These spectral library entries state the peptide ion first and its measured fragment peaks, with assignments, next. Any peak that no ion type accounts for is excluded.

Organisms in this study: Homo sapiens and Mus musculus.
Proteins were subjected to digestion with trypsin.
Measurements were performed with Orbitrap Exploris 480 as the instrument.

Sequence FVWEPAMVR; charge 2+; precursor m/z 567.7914
120.080 : 100 (imm(F)) / 159.091 : 40 (imm(W)) /
169.097 : 4 (internal PA) / 175.118 : 22 (y1) /
219.148 : 48 (a2) / 247.143 : 10 (b2) /
287.162 : 9 (y5(2+)) / 288.133 : 5 (internal WE-CO) /
300.137 : 5 (internal PAM) / 316.129 : 7 (internal WE) /
388.201 : 3 (y3-NH3) / 399.206 : 3 (internal PAMV) /
405.228 : 2 (y3) / 433.222 : 2 (b3) /
476.263 : 4 (y4) / 556.289 : 8 (y5-NH3) /
562.264 : 2 (b4) / 573.316 : 84 (y5) /
684.349 : 5 (y6-H2O) / 702.359 : 16 (y6) /
871.413 : 2 (y7-NH3) / 888.436 : 52 (y7)
How sure: very high, 99%